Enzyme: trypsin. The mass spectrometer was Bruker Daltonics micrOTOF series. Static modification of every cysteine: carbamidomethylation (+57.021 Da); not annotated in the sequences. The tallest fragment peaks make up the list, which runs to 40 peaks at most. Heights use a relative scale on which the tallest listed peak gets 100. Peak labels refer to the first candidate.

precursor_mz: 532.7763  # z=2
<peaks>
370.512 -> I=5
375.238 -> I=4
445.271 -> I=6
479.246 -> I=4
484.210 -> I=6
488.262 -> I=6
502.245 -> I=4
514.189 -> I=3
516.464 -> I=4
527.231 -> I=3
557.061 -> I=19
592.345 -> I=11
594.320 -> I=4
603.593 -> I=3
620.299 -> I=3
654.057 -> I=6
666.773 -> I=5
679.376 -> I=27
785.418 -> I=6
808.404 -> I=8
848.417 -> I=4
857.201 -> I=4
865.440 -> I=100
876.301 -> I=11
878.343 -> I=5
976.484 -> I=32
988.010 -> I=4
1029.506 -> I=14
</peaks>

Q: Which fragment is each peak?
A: 865.440 is y9, 679.376 is y7, 592.345 is y6, 445.271 is y5, 848.417 is y9-NH3

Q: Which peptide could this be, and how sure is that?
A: AQGESFAGVAK (0.99)

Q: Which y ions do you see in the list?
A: y5, y6, y7 and y9.

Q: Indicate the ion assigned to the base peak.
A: The ion y9 gives the peak at m/z 865.440; it corresponds to the last 9 residues (GESFAGVAK), charge 1+.

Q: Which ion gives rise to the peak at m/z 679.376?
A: The ion at m/z 679.376 is y7, corresponding to the last 7 residues (SFAGVAK), charge 1+.

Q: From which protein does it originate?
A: Flavodoxin-like domain-containing protein (P43SY_005798, A0AAD5MJB6, Pythium insidiosum), residues 186 to 196.